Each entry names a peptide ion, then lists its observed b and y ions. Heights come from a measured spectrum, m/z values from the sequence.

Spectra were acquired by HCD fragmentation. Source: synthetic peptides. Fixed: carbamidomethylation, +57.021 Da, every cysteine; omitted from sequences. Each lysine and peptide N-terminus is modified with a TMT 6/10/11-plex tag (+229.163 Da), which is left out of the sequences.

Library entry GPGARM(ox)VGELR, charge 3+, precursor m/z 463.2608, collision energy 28
(175.119) 13 y1
(288.203) 100 y2
(334.706) 13 b5²⁺
(474.267) 13 y4
(550.790) 93 b9²⁺
(551.295) 47 y10²⁺
(607.332) 13 b10²⁺

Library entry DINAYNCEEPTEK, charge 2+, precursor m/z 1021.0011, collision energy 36
(345.197) 52 b1
(376.276) 35 y1
(458.281) 24 b2
(505.318) 15 y2
(572.324) 45 b3
(606.366) 5 y3
(643.361) 39 b4
(703.419) 100 y4
(806.425) 26 b5
(832.461) 18 y5
(920.468) 19 b6
(961.504) 9 y6
(1080.498) 6 b7
(1121.535) 14 y7
(1209.541) 17 b8
(1235.578) 19 y8
(1338.583) 26 b9
(1398.641) 11 y9
(1469.678) 8 y10
(1536.684) 3 b11
(1583.721) 10 y11
(1665.726) 4 b12
(1696.805) 5 y12

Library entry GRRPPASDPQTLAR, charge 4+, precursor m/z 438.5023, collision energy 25
(175.119) 3 y1
(230.648) 1 y4²⁺
(246.156) 6 y2
(300.201) 1 b3²⁺
(343.203) 8 y6²⁺
(356.203) 100 b8³⁺
(359.240) 11 y3
(388.554) 5 b9³⁺
(431.240) 17 b10³⁺
(460.288) 30 y4
(464.923) 3 b11³⁺
(533.801) 36 b8²⁺
(582.328) 5 b9²⁺
(588.346) 3 y5
(646.357) 8 b10²⁺
(685.399) 17 y6
(696.881) 2 b11²⁺

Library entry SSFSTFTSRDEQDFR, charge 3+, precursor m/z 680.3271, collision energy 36
(175.119) 15 y1
(317.202) 4 b1
(322.187) 100 y2
(404.234) 5 b2
(437.214) 1 y3
(551.303) 5 b3
(565.273) 3 y4
(615.819) 1 b9²⁺
(638.335) 7 b4
(673.333) 4 b10²⁺
(694.315) 5 y5
(737.854) 4 b11²⁺
(739.382) 9 b5
(801.883) 3 b12²⁺
(809.342) 3 y6
(859.397) 22 b13²⁺
(886.451) 3 b6
(932.931) 2 b14²⁺
(987.498) 1 b7

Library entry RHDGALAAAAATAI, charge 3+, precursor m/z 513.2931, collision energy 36
(132.102) 9 y1
(203.139) 9 y2
(319.682) 4 b3²⁺
(383.712) 1 b5²⁺
(440.254) 6 b6²⁺
(475.772) 17 b7²⁺
(511.291) 52 b8²⁺
(546.809) 100 b9²⁺
(582.328) 79 b10²⁺
(617.846) 27 b11²⁺
(638.357) 2 b3
(659.372) 32 y8
(668.370) 4 b12²⁺
(695.379) 1 b4

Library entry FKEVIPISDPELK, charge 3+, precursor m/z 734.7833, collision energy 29
(358.231) 12 y4²⁺
(376.276) 7 y1
(415.745) 1 y5²⁺
(432.273) 8 b3²⁺
(481.807) 27 b4²⁺
(489.360) 6 y2
(538.349) 100 b5²⁺
(564.329) 20 y8²⁺
(586.876) 10 b6²⁺
(618.402) 3 y3
(620.871) 3 y9²⁺
(643.418) 25 b7²⁺
(686.934) 10 b8²⁺
(715.455) 61 y4
(744.447) 81 b9²⁺
(792.974) 1 b10²⁺
(830.482) 6 y5
(857.495) 5 b11²⁺
(913.556) 1 y12²⁺
(914.037) 2 b12²⁺
(917.514) 15 y6
(962.608) 5 b4
(1030.598) 2 y7
(1075.692) 17 b5
(1127.651) 29 y8
(1240.735) 3 y9
(1285.828) 2 b7
(1487.887) 3 b9

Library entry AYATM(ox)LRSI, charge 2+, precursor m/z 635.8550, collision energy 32
(219.134) 1 y2
(301.207) 3 b1
(464.271) 1 b2
(526.792) 3 b7²⁺
(535.308) 1 b3
(635.354) 6 y5
(636.355) 100 b4
(783.391) 1 b5
(1052.576) 1 b7

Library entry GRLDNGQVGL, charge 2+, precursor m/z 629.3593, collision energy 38
(132.102) 7 y1
(189.123) 17 y2
(288.192) 5 y3
(393.227) 7 b5²⁺
(421.738) 14 b6²⁺
(443.293) 3 b2
(485.767) 100 b7²⁺
(486.267) 39 y9²⁺
(535.301) 26 b8²⁺
(563.812) 23 b9²⁺
(671.404) 11 b4
(785.447) 2 b5
(842.468) 5 b6
(970.527) 15 b7
(971.527) 7 y9
(1069.595) 1 b8
(1126.617) 2 b9

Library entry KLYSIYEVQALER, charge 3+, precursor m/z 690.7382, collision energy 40
(175.119) 72 y1
(294.218) 35 b1²⁺
(304.162) 6 y2
(350.760) 32 b2²⁺
(417.246) 7 y3
(432.291) 57 b3²⁺
(475.807) 85 b4²⁺
(488.283) 17 y4
(532.349) 51 b5²⁺
(587.428) 16 b1
(613.881) 43 b6²⁺
(616.341) 21 y5
(678.402) 100 b7²⁺
(700.512) 8 b2
(715.410) 42 y6
(727.937) 23 b8²⁺
(791.966) 11 b9²⁺
(827.484) 5 b10²⁺
(844.452) 28 y7
(863.576) 10 b3
(948.548) 5 b12²⁺
(950.608) 18 b4
(1007.516) 46 y8
(1063.692) 9 b5
(1120.600) 15 y9
(1207.632) 29 y10
(1226.755) 4 b6
(1355.797) 7 b7
(1370.695) 18 y11
(1454.866) 3 b8
(1483.779) 13 y12

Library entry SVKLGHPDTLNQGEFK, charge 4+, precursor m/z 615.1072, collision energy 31
(262.176) 8 y2²⁺
(360.903) 3 b6³⁺
(376.276) 63 y1
(387.268) 3 b3²⁺
(416.271) 3 b2
(431.596) 40 b8³⁺
(443.810) 1 b4²⁺
(465.278) 30 b9³⁺
(472.321) 14 b5²⁺
(502.973) 10 b10³⁺
(523.344) 88 y2
(540.850) 100 b6²⁺
(540.987) 36 b11³⁺
(583.674) 16 b12³⁺
(602.681) 12 b13³⁺
(645.695) 4 b14³⁺
(646.890) 22 b8²⁺
(652.387) 26 y3
(697.414) 12 b9²⁺
(709.408) 73 y4
(753.956) 12 b10²⁺
(810.977) 18 b11²⁺
(837.467) 12 y5
(951.510) 15 y6

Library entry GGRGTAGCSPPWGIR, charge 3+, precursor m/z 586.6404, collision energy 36
(175.119) 100 y1
(250.661) 7 b3²⁺
(279.172) 2 b4²⁺
(287.192) 2 b1
(288.203) 2 y2
(314.682) 7 y5²⁺
(329.695) 3 b5²⁺
(344.213) 1 b2
(345.224) 5 y3
(363.208) 22 y6²⁺
(393.725) 4 b7²⁺
(473.740) 13 b8²⁺
(517.256) 41 b9²⁺
(531.304) 7 y4
(550.769) 5 y10²⁺
(565.782) 10 b10²⁺
(614.309) 9 b11²⁺
(628.357) 32 y5
(658.383) 2 b5
(707.348) 12 b12²⁺
(707.854) 10 y13²⁺
(725.409) 48 y6
(729.421) 5 b6
(735.859) 44 b13²⁺
(736.365) 34 y14²⁺
(792.401) 28 b14²⁺
(812.441) 21 y7
(972.472) 6 y8
(1029.493) 12 y9
(1033.505) 6 b9
(1100.531) 5 y10
(1201.578) 3 y11
(1258.600) 5 y12